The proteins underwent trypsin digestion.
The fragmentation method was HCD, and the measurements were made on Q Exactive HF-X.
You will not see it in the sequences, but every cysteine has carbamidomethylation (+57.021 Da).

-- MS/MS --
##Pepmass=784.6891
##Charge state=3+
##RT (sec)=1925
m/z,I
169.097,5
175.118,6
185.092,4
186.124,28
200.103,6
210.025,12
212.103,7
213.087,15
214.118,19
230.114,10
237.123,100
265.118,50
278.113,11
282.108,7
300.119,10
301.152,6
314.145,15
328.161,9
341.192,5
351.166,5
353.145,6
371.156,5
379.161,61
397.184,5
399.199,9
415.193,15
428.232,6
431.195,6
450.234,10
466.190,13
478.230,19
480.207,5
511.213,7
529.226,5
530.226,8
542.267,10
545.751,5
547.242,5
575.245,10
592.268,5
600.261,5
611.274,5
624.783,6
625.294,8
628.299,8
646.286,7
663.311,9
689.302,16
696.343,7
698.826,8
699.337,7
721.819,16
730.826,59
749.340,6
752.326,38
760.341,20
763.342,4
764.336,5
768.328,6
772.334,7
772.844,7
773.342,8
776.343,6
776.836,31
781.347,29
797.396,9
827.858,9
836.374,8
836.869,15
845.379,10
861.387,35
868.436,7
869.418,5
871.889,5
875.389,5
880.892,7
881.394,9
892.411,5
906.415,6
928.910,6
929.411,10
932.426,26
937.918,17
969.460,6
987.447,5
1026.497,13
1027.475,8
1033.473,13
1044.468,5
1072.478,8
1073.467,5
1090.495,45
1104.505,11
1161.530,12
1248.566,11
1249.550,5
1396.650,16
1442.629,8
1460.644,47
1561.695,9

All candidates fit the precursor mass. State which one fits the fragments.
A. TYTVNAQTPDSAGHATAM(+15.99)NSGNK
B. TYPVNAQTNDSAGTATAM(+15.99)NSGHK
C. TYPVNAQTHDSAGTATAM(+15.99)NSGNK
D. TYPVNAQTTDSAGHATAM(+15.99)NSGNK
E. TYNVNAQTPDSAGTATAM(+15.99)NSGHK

Select E (TYNVNAQTPDSAGTATAM(+15.99)NSGHK).

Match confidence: 99%
Peak annotations:
237.123 → a2
379.161 → b3
730.826 → y15++
265.118 → b2
1460.644 → y15
1090.495 → y11
861.387 → y8
781.347 → y16++
186.124 → NV-CO internal
932.426 → y9
760.341 → y7
214.118 → NV internal
478.230 → b4
937.918 → y19++
721.819 → y15-H2O++
1396.650 → y15-CH4SO
689.302 → y6
415.193 → NAQT internal
213.087 → PD internal
836.869 → y17-NH3++
314.145 → NAQ internal
1033.473 → y10
1026.497 → y11-CH4SO
1161.530 → y12
1104.505 → b10
278.113 → YN internal
1248.566 → y13
300.119 → PDS internal
450.234 → a4
845.379 → y17++
230.114 → QT internal
929.411 → y19-NH3++
575.245 → b5-NH3
542.267 → y5
328.161 → NVN internal
663.311 → b6
1561.695 → y16
881.394 → y18++ 13C
399.199 → y8-CH4SO++
773.342 → y16-NH3++ 13C
1442.629 → y15-H2O
698.826 → y15-CH4SO++
836.374 → y17-H2O++
1072.478 → y11-H2O
282.108 → PDS-H2O internal
696.343 → y7-CH4SO
880.892 → y18++
212.103 → QT-H2O internal
772.844 → y16-NH3++
772.334 → y16-H2O++
646.286 → b6-NH3
428.232 → y4
301.152 → AQT internal
200.103 → AQ internal
431.195 → y8++
624.783 → y13++
928.910 → y19-H2O++
871.889 → y18-H2O++
892.411 → b8
371.156 → PDSA internal
529.226 → PDSAGT internal
545.751 → y11++
875.389 → b8-NH3
1073.467 → y11-NH3
351.166 → a3
987.447 → y20++
592.268 → b5
1044.468 → y21++
341.192 → y3
185.092 → PD-CO internal